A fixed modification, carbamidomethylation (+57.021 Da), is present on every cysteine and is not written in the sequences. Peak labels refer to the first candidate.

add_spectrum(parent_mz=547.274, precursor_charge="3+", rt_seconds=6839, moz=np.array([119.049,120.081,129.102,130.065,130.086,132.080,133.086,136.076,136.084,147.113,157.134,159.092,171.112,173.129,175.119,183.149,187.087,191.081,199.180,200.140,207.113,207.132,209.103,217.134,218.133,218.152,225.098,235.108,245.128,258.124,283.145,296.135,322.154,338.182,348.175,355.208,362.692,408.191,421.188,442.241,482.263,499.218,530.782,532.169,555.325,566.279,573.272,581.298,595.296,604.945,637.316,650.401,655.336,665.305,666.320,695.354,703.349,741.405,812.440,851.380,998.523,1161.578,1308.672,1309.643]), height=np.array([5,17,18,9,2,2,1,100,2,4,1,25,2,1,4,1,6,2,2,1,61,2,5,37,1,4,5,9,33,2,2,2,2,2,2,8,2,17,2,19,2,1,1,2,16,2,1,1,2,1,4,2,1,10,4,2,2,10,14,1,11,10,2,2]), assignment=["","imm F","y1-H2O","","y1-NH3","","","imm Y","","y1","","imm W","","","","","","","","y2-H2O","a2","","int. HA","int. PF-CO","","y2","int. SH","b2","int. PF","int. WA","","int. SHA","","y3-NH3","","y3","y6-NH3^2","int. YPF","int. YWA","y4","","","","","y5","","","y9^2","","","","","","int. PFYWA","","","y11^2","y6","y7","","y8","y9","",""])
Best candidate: AYPFYWAWLSHAK
Posterior probability: 99%
Alternatives: -
Elemental formula: C84H106N18O17; Monoisotopic mass: 1638.7983 Da; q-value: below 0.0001; Protein: Phosphatidylinositol 4-kinase type 2 (NEMVEDRAFT_v1g123184, A7SM03); Protein's organism: Nematostella vectensis; Stretches of unproven order: A1-Y2, P3-F4

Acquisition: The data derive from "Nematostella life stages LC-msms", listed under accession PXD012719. The analysed material came from Nematostella vectensis. Proteins were proteolysed with trypsin. The fragmentation method was HCD, and the measurements were made on Q Exactive.